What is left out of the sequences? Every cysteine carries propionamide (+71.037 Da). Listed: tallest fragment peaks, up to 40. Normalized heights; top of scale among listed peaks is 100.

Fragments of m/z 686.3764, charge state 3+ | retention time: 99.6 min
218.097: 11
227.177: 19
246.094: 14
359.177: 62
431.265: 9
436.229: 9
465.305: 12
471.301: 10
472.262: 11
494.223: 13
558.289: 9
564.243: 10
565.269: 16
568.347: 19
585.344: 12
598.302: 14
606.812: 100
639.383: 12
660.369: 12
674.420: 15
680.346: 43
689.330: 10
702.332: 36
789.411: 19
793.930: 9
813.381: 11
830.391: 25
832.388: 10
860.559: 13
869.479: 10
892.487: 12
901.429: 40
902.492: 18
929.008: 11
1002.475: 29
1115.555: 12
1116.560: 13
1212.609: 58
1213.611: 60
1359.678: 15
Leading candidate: CALLLLFPLTAQHENFR
Confidence: firm, 99%
Precursor error: +7.1 ppm | Matched intensity: 72% | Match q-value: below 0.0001 | Observed mass: 2056.107 Da | Specificity: one end was not made by the enzyme | Order not fixed by the main ion series: C1-A2, N15-R17
Fragment assignments:
218.097 → a2
227.177 → int. LL
246.094 → b2
359.177 → b3
436.229 → y3
472.262 → b4
558.289 → y9^2
565.269 → y4
585.344 → b5
598.302 → y10-17^2
606.812 → y10^2
680.346 → y11^2
702.332 → y5
830.391 → y6
901.429 → y7
1002.475 → y8
1115.555 → y9
1116.560 → y9+i
1212.609 → y10
1213.611 → y10+i
1359.678 → y11

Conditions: Sample source (organism): Homo sapiens. Sample details: material: cerebral cortex; clinical group: chronic traumatic encephalopathy; extract: sarkosyl-insoluble fraction. The protease here was trypsin. These spectra were measured on timsTOF Pro.